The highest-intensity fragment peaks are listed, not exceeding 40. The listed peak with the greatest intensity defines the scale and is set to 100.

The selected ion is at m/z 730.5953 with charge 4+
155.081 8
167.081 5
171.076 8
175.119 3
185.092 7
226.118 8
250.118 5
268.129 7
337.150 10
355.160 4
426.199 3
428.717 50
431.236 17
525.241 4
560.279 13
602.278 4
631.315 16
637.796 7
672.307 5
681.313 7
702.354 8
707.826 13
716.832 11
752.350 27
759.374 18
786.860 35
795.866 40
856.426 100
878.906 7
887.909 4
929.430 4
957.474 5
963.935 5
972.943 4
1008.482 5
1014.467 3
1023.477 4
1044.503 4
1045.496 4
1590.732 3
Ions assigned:
y10: 856.426
y10++: 428.717
b18++: 795.866
b18-H2O++: 786.860
b17++: 752.350
y9: 759.374
y5: 431.236
y7: 631.315
b16-H2O++: 707.826
y6: 560.279
b16++: 716.832
y8: 702.354
int. PG: 155.081
int. PGA: 226.118
b20-H2O++: 878.906
b15++: 681.313
b14++: 637.796
int. SP: 185.092
int. SP-H2O: 167.081
b15-H2O++: 672.307
y11: 957.474
b22-H2O++: 972.943
b21-H2O++: 929.430
b20++: 887.909
b13++: 602.278
y12: 1044.503
y1: 175.119
b18: 1590.732
int. PGAAE: 426.199
Proposed peptide: AGGEGIQHASHGTASAASPSTSTPGAAEGGAAR (prob. 99%)
Mods: none
Explained intensity: 88%
Bond coverage: 16 of 32
Protein match: Golgi-associated RAB2 interactor protein 3 (GARIN3, Q8TC56)
Protein positions: 232-264
Organism: Homo sapiens
Neutral mass: 2918.352 Da
Order taken from the database: A1-T13, P19-S20, G29-A32

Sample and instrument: Sample origin: Homo sapiens. Conditions of this sample: material: ejaculated spermatozoa. Peptide fragmentation: HCD.